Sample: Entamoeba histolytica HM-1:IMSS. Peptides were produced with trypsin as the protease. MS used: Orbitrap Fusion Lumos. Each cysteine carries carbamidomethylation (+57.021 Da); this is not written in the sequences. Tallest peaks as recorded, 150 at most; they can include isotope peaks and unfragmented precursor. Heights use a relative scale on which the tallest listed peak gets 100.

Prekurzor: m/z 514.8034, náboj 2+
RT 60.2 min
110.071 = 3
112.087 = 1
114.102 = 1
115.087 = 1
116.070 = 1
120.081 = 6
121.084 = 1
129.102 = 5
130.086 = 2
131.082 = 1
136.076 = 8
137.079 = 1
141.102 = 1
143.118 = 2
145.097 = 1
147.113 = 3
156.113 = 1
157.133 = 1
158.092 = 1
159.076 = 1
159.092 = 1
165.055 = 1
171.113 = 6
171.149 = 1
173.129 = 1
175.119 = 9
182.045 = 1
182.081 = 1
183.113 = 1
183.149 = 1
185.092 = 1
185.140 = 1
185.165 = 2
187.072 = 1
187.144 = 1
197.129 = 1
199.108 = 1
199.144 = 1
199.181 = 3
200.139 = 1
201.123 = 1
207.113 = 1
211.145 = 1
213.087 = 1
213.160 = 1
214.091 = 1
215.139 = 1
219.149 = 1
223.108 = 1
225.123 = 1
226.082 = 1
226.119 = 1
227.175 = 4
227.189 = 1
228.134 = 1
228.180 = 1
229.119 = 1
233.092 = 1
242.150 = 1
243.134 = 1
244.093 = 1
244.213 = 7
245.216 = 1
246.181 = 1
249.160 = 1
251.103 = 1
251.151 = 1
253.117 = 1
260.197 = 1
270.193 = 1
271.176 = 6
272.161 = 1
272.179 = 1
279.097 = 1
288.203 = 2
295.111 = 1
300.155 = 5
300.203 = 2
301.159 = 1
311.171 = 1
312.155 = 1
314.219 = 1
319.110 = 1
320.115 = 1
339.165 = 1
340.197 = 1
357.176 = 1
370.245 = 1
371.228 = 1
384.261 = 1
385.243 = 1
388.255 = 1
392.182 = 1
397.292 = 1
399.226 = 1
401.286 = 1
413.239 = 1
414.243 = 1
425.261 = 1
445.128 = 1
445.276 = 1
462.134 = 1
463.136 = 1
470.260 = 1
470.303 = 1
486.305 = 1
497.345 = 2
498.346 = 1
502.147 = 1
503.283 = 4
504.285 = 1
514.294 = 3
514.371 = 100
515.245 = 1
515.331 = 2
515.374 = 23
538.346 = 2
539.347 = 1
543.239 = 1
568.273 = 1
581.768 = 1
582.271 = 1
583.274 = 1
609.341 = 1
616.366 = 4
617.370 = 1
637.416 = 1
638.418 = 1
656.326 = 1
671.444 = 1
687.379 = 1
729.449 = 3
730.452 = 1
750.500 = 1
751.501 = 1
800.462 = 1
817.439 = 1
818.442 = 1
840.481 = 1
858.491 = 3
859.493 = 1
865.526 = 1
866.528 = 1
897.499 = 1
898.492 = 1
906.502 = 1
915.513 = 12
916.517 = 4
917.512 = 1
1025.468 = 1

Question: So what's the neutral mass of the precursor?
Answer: The m/z less the proton mass (1.00728), all multiplied by 2, is 1027.592 Da.

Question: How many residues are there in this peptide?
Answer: 9 residues long.

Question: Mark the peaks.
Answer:
147.113	y1 +K
260.197	y2 +L
388.255	y3 +Q
503.283	y4 +D
616.366	y5 +I
729.449	y6 +L
858.491	y7 +E
915.513	y8 +G
171.113	b2 +IG
300.155	b3 +E
413.239	b4 +L
129.102	y1-H2O
130.086	y1-NH3
370.245	y3-H2O
371.228	y3-NH3
840.481	y7-H2O
897.499	y8-H2O
143.118	a2
272.161	a3
385.243	a4
357.176	int IDQ
470.260	int LIDQ
301.159	b3 isotope
414.243	b4 isotope
504.285	y4 isotope
617.370	y5 isotope
730.452	y6 isotope
859.493	y7 isotope
916.517	y8 isotope
917.512	y8 2nd isotope

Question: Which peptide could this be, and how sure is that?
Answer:
1) IGELIDQLK, 99%

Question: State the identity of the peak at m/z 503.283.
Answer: That peak, m/z 503.283, is y4: the last 4 residues (DQLK), charge 1+.